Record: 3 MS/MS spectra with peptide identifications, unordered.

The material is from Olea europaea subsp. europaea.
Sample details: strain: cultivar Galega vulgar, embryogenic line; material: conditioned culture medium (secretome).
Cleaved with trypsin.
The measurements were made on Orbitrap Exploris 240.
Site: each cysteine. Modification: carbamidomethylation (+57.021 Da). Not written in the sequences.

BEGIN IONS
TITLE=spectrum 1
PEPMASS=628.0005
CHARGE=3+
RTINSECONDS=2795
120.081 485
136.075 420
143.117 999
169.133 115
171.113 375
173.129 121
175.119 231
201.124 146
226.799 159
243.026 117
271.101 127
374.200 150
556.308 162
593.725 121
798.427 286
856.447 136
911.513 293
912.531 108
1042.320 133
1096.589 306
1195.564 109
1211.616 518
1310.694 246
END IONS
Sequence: AVGGSSLVDGQIELMLHR (90%)
Bonds covered: 8 of 17
Peak annotations:
y1 175.119
y4 556.308
y6 798.427
y7 911.513
y9 1096.589
y10 1211.616
y11 1310.694
y16++ 856.447
b2 171.113
a2 143.117
SL-CO internal 173.129
SL internal 201.124

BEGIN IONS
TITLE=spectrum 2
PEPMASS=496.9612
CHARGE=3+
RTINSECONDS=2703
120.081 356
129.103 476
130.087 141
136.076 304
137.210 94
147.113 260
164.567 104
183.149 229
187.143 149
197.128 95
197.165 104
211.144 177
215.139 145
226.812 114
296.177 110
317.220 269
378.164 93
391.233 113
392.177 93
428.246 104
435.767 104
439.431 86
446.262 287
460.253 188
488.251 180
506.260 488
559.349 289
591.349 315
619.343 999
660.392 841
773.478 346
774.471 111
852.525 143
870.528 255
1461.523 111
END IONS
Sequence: KVYDIPLTLEGLK (99%)
Bonds covered: 9 of 12
Peak annotations:
y1 147.113
y3 317.220
y4 446.262
y5 559.349
y6 660.392
y7 773.478
y8 870.528
y8++ 435.767
b3 391.233
b4 506.260
b5 619.343
y1-H2O 129.103
y1-NH3 130.087
y4-H2O 428.246
y8-H2O 852.525
b2-NH3 211.144
b4-H2O 488.251
a5 591.349
LT-CO internal 187.143
LT-H2O internal 197.128
LT internal 215.139
VYD internal 378.164
Y immonium 136.076

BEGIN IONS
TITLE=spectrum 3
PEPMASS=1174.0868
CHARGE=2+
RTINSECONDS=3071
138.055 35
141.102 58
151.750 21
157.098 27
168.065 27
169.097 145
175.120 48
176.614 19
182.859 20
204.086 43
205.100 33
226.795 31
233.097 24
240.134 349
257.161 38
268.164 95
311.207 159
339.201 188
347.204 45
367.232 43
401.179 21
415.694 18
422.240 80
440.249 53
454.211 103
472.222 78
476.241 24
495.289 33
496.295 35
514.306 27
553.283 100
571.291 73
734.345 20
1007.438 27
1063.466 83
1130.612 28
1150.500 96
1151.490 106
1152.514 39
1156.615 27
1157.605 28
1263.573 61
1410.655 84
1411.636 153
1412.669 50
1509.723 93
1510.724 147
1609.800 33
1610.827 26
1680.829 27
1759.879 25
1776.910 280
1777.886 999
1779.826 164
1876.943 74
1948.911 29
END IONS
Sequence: TMPAAVPAVVFLSGGQSEEEATR (99%)
Bonds covered: 12 of 22
Peak annotations:
y1 175.120
y3 347.204
y4 476.241
y10 1063.466
y11 1150.500
y12 1263.573
y13 1410.655
y14 1509.723
b2 233.097
b4 401.179
b5 472.222
b6 571.291
b5-H2O 454.211
b6-H2O 553.283
a2 205.100
PAA internal 240.134
AVP internal 268.164
PAAV internal 339.201
VPAV internal 367.232
PAVVF internal 514.306
y14 M+1 1510.724